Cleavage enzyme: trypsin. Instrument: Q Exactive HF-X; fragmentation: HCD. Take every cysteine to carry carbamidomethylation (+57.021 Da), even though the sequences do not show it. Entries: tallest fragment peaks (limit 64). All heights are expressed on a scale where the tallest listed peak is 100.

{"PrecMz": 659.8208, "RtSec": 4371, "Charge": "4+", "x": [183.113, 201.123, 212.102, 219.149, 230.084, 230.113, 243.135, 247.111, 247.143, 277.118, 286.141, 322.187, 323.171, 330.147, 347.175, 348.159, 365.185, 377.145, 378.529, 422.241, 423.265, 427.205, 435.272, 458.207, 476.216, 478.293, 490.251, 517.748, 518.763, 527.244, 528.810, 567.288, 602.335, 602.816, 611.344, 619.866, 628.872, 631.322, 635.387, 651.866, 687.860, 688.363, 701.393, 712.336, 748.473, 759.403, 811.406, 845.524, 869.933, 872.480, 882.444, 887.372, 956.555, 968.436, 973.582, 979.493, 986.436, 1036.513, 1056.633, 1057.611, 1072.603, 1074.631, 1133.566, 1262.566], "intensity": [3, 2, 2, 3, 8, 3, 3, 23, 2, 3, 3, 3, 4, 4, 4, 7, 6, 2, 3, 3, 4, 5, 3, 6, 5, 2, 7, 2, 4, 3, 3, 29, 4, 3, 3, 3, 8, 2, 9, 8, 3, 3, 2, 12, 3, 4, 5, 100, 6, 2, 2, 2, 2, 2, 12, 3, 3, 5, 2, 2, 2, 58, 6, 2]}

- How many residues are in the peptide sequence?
  It contains 26 residues.

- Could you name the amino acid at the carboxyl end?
  R (arginine).

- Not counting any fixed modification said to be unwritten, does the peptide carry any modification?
  No, none to report.

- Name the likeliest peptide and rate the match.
  1. GDLETGQGEVFELGAPGPAVGLDHDR [firm]

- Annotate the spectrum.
  * 427.205 = y3
* 712.336 = y6
* 811.406 = y7
* 882.444 = y8
* 979.493 = y9
* 490.251 = y9++
* 1036.513 = y10
* 518.763 = y10++
* 1133.566 = y11
* 567.288 = y11++
* 378.529 = y11+++
* 602.816 = y12++
* 631.322 = y13++
* 687.860 = y14++
* 286.141 = b3
* 887.372 = b9
* 986.436 = b10
* 1262.566 = b12
* 348.159 = y6-NH3++
* 968.436 = b10-H2O
* 323.171 = int. APGP
* 422.241 = int. PGPAV
* 688.363 = y14++ iso1

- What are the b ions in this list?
  b3, b9, b10 and b12.

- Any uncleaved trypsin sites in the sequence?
  Missed cleavages: none.

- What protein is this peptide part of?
  Superoxide dismutase (Esi_0056_0049, D8LPY1), residues 58 to 83.